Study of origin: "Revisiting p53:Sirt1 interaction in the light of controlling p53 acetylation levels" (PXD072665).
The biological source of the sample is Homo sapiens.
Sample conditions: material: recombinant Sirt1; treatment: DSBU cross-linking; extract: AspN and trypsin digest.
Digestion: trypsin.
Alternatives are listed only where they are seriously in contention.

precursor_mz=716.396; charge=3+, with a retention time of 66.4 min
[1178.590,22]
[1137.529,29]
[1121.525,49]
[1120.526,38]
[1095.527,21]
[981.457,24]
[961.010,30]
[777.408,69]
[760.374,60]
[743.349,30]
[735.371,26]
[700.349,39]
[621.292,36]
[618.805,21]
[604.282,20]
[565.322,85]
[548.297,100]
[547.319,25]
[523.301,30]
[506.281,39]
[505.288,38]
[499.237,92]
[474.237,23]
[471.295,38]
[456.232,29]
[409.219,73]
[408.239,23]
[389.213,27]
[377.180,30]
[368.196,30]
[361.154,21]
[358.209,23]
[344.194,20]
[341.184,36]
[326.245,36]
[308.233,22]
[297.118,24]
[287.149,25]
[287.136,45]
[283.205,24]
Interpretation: IIVLTGAGVSVSCGIPDFRSR, probability 90%
Modifications: none
Molecular formula: C94H159N27O28S
Theoretical neutral mass: 2146.1569 Da
Cleavages seen: 6 of 20
Source protein: NAD-dependent protein deacetylase sirtuin-1 (SIRT1, Q96EB6)
Location: 256-276
Protein's organism: Homo sapiens
Precursor neutral mass: 2146.166 Da
Fragment annotation:
* 287.14 = int TGAG
* 308.23 = b3-18
* 326.25 = b3
* 361.15 = int SCGI
* 547.32 = y4-18
* 548.30 = y4-17
* 565.32 = y4
* 618.81 = y11^2
* 760.37 = y6-17
* 777.41 = y6
* 961.01 = y19^2
* 1120.53 = y10-17
* 1121.53 = y10-17 iso1
* 1137.53 = y10